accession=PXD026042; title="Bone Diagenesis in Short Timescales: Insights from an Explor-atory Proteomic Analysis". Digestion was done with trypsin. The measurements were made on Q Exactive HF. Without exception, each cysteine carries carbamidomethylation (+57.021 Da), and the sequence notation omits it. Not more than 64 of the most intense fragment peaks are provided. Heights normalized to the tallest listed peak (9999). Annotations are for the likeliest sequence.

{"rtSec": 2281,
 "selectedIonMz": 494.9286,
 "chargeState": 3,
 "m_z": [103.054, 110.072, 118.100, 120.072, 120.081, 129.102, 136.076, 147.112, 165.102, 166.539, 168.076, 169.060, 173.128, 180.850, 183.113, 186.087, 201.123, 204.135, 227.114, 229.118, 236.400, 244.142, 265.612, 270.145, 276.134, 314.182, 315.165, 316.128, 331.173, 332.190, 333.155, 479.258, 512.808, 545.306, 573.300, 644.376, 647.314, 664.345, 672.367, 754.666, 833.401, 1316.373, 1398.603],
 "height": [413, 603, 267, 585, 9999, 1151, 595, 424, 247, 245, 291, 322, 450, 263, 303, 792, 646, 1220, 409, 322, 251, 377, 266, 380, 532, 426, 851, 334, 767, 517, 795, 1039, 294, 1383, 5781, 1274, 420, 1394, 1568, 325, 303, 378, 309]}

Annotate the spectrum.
{"imm(F)": 120.081, "y1-H2O": 129.102, "y1": 147.112, "internal SI-CO": 173.128, "internal SI-H2O": 183.113, "internal GQ": 186.087, "internal SI": 201.123, "y2": 204.135, "b2-NH3": 227.114, "internal EV": 229.118, "b2": 244.142, "internal QF": 276.134, "y3-H2O": 314.182, "y3-NH3": 315.165, "b3": 331.173, "y3": 332.190, "internal FGQ": 333.155, "y4": 479.258, "a5": 545.306, "b5": 573.300, "a6": 644.376, "y6-NH3": 647.314, "y6": 664.345, "b6": 672.367}

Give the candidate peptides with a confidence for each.
SRSIEVFGQFQGK (0.99)

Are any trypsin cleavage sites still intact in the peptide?
No cut occurred after R2, so the count is 1.

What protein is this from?
Complement component C9 (C9, Q62930, Rattus norvegicus), residues 62 to 74.

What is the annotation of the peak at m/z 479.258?
m/z 479.258 is labelled y4, which refers to the last 4 residues (FQGK), charge 1+.